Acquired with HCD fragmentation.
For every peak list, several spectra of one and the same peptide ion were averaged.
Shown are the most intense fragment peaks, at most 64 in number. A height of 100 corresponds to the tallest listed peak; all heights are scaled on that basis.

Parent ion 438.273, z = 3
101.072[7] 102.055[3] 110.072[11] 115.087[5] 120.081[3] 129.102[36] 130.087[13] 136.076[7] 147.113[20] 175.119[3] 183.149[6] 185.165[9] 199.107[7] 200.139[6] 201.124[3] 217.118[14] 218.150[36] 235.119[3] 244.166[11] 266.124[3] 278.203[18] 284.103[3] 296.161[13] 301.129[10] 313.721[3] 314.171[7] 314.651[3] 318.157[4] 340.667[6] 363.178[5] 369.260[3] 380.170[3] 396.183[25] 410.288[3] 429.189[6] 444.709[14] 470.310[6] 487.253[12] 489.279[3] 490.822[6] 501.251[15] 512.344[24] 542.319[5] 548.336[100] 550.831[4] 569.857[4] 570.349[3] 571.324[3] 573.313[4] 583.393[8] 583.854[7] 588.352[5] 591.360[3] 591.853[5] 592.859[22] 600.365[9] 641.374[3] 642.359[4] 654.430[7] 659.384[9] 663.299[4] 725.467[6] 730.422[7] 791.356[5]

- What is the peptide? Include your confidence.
  LVRTLAAVRDAK - secure

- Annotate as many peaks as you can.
  - y1, 147.113
- y2, 218.150
- y4, 489.279
- y5, 588.352
- y6, 659.384
- y7, 730.422
- y10^2, 550.831
- y11^2, 600.365
- b3, 369.260
- b4, 470.310
- b5, 583.393
- b6, 654.430
- b7, 725.467
- b9^2, 490.822
- b10^2, 548.336
- b11^2, 583.854
- y1-18, 129.102
- y1-17, 130.087
- y2-18, 200.139
- y2-17, 201.124
- y5-17, 571.324
- y6-18, 641.374
- y6-17, 642.359
- y10-17^2, 542.319
- y11-18^2, 591.360
- y11-17^2, 591.853
- a2, 185.165

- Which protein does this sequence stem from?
  Large ribosomal subunit protein uL10 (rplJ, P0A7J3), residues 151 to 162.

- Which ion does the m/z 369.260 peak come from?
  The ion b3 gives the peak at m/z 369.260; it corresponds to the first 3 residues (LVR), charge 1+.

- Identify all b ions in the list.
  b3, b4, b5, b6, b7, b9, b10 and b11.

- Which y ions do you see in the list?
  y1, y2, y4, y5, y6, y7, y10 and y11.